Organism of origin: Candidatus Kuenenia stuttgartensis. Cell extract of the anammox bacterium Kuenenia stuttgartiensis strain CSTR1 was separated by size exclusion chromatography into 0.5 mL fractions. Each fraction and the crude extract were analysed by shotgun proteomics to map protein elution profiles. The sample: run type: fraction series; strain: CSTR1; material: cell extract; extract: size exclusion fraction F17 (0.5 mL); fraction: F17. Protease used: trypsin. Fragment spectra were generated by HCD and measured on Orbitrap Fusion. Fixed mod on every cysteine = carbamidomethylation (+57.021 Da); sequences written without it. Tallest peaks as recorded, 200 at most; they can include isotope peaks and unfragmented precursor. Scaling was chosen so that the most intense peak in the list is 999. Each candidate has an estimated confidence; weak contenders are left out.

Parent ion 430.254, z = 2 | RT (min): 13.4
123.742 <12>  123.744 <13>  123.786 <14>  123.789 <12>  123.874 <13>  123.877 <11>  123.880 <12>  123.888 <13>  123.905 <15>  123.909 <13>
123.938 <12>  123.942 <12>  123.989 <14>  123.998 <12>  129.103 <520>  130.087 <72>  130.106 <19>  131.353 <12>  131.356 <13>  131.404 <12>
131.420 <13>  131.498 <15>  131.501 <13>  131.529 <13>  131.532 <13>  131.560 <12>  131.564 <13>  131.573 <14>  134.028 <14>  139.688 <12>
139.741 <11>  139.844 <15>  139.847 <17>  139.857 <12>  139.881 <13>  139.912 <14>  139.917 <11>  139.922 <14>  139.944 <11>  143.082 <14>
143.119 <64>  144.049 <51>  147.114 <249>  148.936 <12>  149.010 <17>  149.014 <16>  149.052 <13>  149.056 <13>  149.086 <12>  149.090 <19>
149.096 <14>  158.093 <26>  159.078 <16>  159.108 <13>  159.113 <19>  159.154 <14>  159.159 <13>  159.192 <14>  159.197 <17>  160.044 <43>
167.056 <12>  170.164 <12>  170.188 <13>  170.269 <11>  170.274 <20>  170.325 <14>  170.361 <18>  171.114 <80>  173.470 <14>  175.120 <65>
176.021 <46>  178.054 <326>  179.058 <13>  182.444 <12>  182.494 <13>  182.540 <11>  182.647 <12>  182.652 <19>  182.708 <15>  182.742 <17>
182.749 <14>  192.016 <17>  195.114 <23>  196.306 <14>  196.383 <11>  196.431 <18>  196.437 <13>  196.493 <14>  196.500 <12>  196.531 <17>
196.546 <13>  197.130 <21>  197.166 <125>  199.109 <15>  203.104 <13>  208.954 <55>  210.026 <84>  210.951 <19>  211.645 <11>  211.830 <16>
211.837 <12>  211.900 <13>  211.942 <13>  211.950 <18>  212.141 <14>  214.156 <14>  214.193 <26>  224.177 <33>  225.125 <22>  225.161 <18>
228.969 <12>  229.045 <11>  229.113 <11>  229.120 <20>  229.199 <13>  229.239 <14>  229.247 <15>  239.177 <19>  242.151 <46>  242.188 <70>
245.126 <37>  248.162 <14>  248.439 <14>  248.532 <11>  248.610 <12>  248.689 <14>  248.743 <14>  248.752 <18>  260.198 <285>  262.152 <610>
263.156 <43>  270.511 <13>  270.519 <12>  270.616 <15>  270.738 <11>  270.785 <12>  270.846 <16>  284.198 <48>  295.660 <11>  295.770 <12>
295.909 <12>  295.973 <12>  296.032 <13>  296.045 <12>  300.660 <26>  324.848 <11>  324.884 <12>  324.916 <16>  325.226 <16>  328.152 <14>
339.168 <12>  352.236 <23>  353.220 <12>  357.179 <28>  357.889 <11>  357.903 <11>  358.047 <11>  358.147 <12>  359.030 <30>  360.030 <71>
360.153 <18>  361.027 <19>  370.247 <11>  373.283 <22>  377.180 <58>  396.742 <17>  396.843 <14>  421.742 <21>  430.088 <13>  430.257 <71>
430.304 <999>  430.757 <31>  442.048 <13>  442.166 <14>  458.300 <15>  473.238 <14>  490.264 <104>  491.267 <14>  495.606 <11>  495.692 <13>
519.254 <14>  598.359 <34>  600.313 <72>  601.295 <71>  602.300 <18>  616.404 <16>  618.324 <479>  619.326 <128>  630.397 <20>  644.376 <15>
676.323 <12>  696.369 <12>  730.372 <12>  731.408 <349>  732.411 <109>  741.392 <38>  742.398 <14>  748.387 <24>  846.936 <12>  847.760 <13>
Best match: KIQLDSR - 99%
PTMs: none | Chemical formula: C36H66N12O12 | Bonds covered: 6 of 6 | Organism: Kuenenia stuttgartiensis | Neutral mass: 858.493 Da | Order not fixed by the main ion series: none
Ions assigned: 262.152 y2, 618.324 y5, 731.408 y6, 619.326 y5 iso1, 732.411 y6 iso1, 490.264 y4, 600.313 y5-H2O, 430.257 p++, 601.295 y5-NH3, 242.188 b2, 175.120 y1, 377.180 y3, 263.156 y2 iso1, 245.126 y2-NH3, 598.359 b5, 224.177 b2-H2O, 430.757 p++ iso1, 357.179 int QLD, 158.093 y1-NH3, 214.193 a2, 300.660 y5-H2O++, 352.236 b3-H2O, 421.742 p-NH3++, 602.300 y5-NH3 iso1, 225.161 b2-NH3, 360.153 y3-NH3, 491.267 y4 iso1, 473.238 y4-NH3, 353.220 b3-NH3, 370.247 b3